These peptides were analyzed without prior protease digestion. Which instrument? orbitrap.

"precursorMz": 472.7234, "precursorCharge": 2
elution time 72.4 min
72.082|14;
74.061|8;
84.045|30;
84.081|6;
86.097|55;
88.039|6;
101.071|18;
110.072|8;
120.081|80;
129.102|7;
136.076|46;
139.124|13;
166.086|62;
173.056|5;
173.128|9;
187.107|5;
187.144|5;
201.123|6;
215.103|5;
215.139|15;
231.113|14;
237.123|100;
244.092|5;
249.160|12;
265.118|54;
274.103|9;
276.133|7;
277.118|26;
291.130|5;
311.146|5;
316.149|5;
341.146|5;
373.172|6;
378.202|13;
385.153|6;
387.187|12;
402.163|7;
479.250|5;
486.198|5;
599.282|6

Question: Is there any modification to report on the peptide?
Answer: None.

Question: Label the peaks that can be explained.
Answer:
m/z 166.086: y1
m/z 265.118: b2
m/z 378.202: b3
m/z 479.250: b4
m/z 276.133: y2-H2O
m/z 277.118: y2-NH3
m/z 74.061: a1
m/z 237.123: a2
m/z 173.056: int GD
m/z 187.144: int LT-CO
m/z 215.139: int LT
m/z 244.092: int DQ
m/z 274.103: int TGD
m/z 387.187: int LTGD
m/z 402.163: int TGDQ
m/z 84.045: immonium Q-NH3
m/z 86.097: immonium L/I
m/z 88.039: immonium D
m/z 101.071: immonium Q
m/z 120.081: immonium F
m/z 136.076: immonium Y

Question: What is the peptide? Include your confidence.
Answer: TYLTGDQF (confidence 95%)

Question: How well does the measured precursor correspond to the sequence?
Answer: Calculated m/z: 472.7216; error: +3.7 ppm.

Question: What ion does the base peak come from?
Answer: Ion: a2. m/z: 237.123. Corresponds to the first 2 residues (TY), charge 1+, minus CO.

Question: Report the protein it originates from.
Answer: 1-phosphatidylinositol 4,5-bisphosphate phosphodiesterase gamma-1 (PLCG1, P19174), residues 337 to 344.

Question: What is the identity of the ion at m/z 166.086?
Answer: What appears at m/z 166.086 is y1, namely the last residue (F), charge 1+.